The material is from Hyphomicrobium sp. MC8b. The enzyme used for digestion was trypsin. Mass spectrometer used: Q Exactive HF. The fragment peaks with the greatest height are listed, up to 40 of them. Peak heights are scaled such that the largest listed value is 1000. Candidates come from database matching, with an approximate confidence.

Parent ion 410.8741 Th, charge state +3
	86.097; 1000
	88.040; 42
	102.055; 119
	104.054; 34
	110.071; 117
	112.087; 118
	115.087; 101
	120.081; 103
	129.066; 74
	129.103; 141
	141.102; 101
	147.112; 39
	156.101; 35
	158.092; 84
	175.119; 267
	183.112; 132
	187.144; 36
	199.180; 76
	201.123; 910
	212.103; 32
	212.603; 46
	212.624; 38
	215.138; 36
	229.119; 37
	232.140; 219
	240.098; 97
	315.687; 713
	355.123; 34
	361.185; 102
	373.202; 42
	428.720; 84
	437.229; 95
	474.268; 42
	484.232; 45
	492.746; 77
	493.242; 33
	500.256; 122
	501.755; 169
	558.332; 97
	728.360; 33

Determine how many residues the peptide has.
The peptide has 10 residues.

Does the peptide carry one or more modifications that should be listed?
Nope.

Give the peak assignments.
L/I immonium = 86.097, a1 = 88.040, E immonium = 102.055, R-NH3 immonium = 112.087, y1-NH3 = 158.092, y1 = 175.119, a2 = 201.123, b2 = 229.119, y2 = 232.140, y5 2+ = 315.687, y3 = 361.185, y6 2+ = 373.202, y7-NH3 2+ = 428.720, y7 2+ = 437.229, y8-H2O 2+ = 492.746, y8-NH3 2+ = 493.242, y4-NH3 = 500.256, y8 2+ = 501.755, y6-NH3 = 728.360

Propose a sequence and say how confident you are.
DLEQDIREGR (confidence 0.99)

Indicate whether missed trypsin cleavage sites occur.
1: after R7.

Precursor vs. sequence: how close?
The expected m/z is 410.8740, making the error +0.4 ppm.

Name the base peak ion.
For m/z 86.097, the assignment is L/I immonium: the immonium ion of leucine or isoleucine.